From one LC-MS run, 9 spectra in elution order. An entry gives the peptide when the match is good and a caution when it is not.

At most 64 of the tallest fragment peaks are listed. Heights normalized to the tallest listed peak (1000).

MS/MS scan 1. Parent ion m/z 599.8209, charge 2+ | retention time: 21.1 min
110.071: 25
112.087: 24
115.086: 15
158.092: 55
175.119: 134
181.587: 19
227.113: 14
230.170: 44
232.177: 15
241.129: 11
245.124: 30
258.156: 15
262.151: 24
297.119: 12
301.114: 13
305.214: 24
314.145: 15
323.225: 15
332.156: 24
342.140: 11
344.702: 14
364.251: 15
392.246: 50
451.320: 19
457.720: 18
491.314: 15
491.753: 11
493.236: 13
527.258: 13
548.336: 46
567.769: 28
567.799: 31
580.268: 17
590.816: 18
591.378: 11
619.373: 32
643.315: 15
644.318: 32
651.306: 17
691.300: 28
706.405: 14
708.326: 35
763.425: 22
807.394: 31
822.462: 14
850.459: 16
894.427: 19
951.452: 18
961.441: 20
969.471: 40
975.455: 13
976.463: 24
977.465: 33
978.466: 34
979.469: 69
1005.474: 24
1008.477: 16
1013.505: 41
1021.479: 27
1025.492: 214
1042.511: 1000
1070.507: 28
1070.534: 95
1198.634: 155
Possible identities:
#1 (tmtpro)-SVGASGSSSR (0.99)
Precursor mass error: -0.1 ppm; Bonds covered: 9 of 9; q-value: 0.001; Termini: one end was not made by the enzyme
Fragment ions:
  112.087 imm(R-NH3)
  158.092 y1-NH3
  175.119 y1
  245.124 y2-NH3
  262.151 y2
  305.214 cleaved tag
  332.156 y3-NH3
  364.251 a1
  392.246 b1
  491.314 b2
  493.236 y5
  548.336 b3
  580.268 y6
  590.816 parent-H2O 2+
  591.378 a4
  619.373 b4
  651.306 y7
  691.300 y8-NH3
  706.405 b5
  708.326 y8
  763.425 b6
  807.394 y9
  822.462 a7
  850.459 b7
  1198.634 parent

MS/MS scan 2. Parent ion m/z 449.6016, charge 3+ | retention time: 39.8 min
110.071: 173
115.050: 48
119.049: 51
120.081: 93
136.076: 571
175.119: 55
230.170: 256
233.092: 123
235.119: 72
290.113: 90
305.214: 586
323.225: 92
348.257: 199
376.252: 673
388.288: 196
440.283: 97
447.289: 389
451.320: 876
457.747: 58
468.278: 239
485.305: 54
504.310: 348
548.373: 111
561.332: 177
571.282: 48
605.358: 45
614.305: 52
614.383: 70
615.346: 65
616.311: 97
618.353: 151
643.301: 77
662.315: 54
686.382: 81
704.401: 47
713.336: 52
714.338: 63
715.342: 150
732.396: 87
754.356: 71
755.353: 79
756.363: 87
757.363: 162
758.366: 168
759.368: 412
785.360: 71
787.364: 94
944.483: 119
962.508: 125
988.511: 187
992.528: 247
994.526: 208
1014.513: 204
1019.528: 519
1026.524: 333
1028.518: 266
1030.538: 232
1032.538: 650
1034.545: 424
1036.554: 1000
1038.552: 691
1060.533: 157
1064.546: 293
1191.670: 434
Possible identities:
#1 (tmtpro)-AAGGGNYK(tmtpro) as its M+1 isotope (0.90)
Bonds covered: 7 of 7; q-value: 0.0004
Fragment ions:
  136.076 imm(Y)
  305.214 cleaved tag
  348.257 a1
  376.252 b1
  447.289 b2
  451.320 y1
  504.310 b3
  561.332 b4
  614.383 y2
  618.353 b5
  704.401 a6
  732.396 b6

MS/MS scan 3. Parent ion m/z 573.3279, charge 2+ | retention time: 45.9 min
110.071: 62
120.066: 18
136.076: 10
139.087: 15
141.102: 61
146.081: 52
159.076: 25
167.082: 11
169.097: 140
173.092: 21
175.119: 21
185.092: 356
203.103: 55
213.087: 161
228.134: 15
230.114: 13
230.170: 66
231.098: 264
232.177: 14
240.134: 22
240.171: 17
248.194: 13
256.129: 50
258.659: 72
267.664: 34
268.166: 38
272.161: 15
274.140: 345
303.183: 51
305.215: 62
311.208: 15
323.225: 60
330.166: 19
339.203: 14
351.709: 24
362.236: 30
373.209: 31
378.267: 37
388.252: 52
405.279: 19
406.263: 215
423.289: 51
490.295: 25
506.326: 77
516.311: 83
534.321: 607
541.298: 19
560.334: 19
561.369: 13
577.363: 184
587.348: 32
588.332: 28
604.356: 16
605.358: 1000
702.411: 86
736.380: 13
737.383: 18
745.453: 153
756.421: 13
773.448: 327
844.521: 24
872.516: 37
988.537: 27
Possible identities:
#1 (tmtpro)-TQAPAVAT(-h2o)T (0.75)
#2 (tmtpro)-TQAPAVATT(-h2o) (0.10)
Fragment ions for the first candidate:
  120.066 y1
  141.102 int AP-CO
  169.097 int AP
  185.092 y2-H2O
  203.103 y2
  240.134 int APA
  256.129 y3-H2O
  268.166 int PAV
  274.140 y3
  305.215 cleaved tag
  339.203 int APAV
  373.209 y4
  378.267 a1
  406.263 b1
  506.326 a2
  516.311 b2-H2O
  534.321 b2
  541.298 y6
  577.363 a3
  587.348 b3-H2O
  588.332 b3-NH3
  605.358 b3
  702.411 b4
  745.453 a5
  756.421 b5-NH3
  773.448 b5
  844.521 a6
  872.516 b6

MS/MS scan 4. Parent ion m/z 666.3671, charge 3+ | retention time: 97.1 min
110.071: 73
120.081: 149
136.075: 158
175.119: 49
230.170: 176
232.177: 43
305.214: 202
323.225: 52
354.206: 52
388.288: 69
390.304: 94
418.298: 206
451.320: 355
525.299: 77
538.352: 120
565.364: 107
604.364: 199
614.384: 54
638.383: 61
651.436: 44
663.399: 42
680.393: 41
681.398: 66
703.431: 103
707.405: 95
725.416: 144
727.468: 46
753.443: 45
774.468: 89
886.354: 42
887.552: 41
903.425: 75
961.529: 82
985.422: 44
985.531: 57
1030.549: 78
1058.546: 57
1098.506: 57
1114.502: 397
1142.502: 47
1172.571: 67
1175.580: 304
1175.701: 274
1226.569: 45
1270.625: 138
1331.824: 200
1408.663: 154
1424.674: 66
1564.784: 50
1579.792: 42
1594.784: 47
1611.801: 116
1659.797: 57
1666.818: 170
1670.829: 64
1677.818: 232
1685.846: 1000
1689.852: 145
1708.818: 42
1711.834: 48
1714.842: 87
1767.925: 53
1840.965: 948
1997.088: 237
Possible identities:
#1 (tmtpro)-ITSGPFEPDLYK(tmtpro) + a sodium ion in place of a proton (+21.982 Da) (site open) (0.75)
Fragment ions:
  120.081 imm(F)
  136.075 imm(Y)
  305.214 cleaved tag
  390.304 a1
  418.298 b1
  451.320 y1
  614.384 y2
  663.399 b4
  727.468 y3
  961.529 y5
  1270.625 b9
  1579.792 y11
  1997.088 parent

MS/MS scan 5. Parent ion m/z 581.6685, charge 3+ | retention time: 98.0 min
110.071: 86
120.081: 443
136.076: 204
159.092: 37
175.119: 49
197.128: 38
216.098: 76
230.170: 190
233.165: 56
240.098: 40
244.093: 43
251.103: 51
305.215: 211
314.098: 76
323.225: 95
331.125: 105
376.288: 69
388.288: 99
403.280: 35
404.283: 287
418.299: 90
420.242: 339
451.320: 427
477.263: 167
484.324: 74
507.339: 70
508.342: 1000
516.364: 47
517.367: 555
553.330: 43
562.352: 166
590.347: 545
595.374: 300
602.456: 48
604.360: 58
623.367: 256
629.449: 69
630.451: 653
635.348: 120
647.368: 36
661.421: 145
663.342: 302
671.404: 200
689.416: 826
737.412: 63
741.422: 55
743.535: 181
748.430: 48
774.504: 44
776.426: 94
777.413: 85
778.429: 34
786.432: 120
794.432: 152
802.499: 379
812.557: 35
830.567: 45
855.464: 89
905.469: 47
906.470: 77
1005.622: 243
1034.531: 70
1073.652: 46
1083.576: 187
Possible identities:
#1 (tmtpro)-N(deam)GLVLFGNDGK(tmtpro) (0.99)
Precursor mass error: -1.3 ppm; Bonds covered: 10 of 10; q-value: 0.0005
Fragment ions:
  120.081 imm(F)
  305.215 cleaved tag
  420.242 b1
  451.320 y1
  477.263 b2
  508.342 y2
  562.352 a3
  590.347 b3
  623.367 y3
  661.421 a4
  671.404 b4-H2O
  689.416 b4
  737.412 y4
  774.504 a5
  776.426 y5-H2O
  777.413 y5-NH3
  794.432 y5
  802.499 b5

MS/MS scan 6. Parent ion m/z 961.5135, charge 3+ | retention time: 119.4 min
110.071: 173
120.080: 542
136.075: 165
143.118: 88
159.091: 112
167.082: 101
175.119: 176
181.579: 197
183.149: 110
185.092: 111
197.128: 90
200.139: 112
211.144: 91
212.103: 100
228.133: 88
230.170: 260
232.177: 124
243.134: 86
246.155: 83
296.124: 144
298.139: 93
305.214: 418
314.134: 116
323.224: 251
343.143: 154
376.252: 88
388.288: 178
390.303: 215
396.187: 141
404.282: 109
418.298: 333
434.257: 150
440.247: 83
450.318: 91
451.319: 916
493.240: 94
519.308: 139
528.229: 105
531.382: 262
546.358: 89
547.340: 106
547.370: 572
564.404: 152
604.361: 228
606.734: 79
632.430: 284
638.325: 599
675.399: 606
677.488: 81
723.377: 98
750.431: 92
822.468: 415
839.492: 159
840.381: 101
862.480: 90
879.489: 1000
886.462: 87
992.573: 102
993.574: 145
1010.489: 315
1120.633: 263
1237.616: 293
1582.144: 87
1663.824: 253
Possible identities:
#1 (tmtpro)-ELGAFGLQVPSELGGLGLSN(deam)TQYAR (0.98)
Precursor mass error: +1.4 ppm; Bonds covered: 15 of 24; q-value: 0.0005
Fragment ions:
  120.080 imm(F)
  136.075 imm(Y)
  167.082 int PS-H2O
  175.119 y1
  185.092 int PS
  197.128 int VP
  200.139 int QV-CO
  228.133 int QV
  243.134 int EL
  246.155 y2
  296.124 int PSE-H2O
  305.214 cleaved tag
  314.134 int PSE
  434.257 b1
  547.340 b2
  604.361 b3
  638.325 y5
  675.399 b4
  822.468 b5
  840.381 y7
  879.489 b6
  992.573 b7
  1010.489 y9
  1120.633 b8
  1237.616 y12
  1663.824 y16

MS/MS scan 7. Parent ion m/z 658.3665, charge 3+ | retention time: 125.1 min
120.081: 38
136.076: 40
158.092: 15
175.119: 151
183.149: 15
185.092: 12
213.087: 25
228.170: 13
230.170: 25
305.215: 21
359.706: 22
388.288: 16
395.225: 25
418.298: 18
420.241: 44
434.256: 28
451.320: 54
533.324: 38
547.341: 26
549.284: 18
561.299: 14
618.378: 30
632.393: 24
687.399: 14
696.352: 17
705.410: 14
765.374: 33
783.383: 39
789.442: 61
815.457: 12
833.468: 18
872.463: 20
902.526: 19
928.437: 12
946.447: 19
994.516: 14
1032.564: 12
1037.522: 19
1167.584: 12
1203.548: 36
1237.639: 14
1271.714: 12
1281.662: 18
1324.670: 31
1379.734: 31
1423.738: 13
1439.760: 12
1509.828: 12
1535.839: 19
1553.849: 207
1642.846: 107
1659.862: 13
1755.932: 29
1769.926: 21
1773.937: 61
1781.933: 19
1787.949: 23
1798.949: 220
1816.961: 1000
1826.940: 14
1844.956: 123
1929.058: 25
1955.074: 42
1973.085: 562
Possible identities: none found

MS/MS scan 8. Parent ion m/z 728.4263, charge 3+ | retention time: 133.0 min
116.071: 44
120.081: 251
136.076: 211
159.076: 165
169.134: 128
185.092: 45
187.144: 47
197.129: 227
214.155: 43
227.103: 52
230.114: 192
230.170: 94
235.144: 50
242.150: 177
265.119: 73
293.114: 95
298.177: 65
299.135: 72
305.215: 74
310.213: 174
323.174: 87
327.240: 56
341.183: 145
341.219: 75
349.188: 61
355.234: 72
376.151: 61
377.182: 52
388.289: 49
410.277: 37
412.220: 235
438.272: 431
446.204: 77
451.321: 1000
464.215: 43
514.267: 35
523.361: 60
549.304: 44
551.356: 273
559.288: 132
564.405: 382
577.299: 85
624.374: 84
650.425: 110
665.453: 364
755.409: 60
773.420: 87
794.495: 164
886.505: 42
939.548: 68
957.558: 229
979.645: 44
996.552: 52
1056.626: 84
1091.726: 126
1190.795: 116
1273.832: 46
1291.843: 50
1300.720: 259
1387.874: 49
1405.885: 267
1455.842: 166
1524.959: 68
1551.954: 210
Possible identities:
#1 TGAFSIPVIQIVYETLK(tmtpro) (0.99)
Precursor mass error: -0.1 ppm; Bonds covered: 13 of 16; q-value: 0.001
Fragment ions:
  120.081 imm(F)
  136.076 imm(Y)
  159.076 b2
  169.134 int PV-CO
  197.129 int PV
  214.155 int IQ-CO
  230.114 b3
  242.150 int IQ
  265.119 int YE-CO
  293.114 int YE
  298.177 int SIP
  305.215 cleaved tag
  310.213 int IPV
  341.219 int VIQ
  349.188 a4
  355.234 int IQI
  377.182 b4
  438.272 int PVIQ
  446.204 b5-H2O
  451.321 y1
  464.215 b5
  549.304 a6
  551.356 int PVIQI
  559.288 b6-H2O
  564.405 y2
  577.299 b6
  650.425 int PVIQIV
  665.453 y3
  755.409 b8-H2O
  773.420 b8
  794.495 y4
  886.505 b9
  939.548 y5-H2O
  957.558 y5
  996.552 b10-H2O
  1056.626 y6

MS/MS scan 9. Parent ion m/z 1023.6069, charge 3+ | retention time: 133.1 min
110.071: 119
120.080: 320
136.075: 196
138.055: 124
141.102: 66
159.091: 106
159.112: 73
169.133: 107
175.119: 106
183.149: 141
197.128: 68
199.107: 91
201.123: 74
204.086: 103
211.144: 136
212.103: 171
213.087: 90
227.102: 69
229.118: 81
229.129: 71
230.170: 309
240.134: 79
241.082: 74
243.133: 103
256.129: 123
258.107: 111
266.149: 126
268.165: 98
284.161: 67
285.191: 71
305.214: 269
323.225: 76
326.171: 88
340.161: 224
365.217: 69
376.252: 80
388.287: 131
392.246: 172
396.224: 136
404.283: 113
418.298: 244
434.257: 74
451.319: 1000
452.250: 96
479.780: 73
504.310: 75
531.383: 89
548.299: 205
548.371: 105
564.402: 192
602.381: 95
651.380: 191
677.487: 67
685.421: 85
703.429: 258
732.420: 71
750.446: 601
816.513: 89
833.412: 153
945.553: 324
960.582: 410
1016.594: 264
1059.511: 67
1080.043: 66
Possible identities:
#1 (tmtpro)-SPLTLEAPNQVPLGQLWLELLK(tmtpro) as its M+1 isotope (0.90)
Bonds covered: 9 of 21; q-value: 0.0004
Fragment ions:
  159.091 imm(W)
  268.165 int PLG
  305.214 cleaved tag
  340.161 int PNQ
  392.246 b1
  396.224 int PLGQ
  451.319 y1
  564.402 y2
  602.381 b3
  677.487 y3
  685.421 b4-H2O
  703.429 b4
  816.513 b5
  945.553 b6
  1016.594 b7

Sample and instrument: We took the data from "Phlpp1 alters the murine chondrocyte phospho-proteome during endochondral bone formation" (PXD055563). The biological source of the sample is Mus musculus. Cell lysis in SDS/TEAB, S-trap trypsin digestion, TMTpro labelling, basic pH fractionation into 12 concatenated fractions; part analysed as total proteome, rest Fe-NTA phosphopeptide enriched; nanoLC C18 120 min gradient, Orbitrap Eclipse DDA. The proteins underwent trypsin digestion.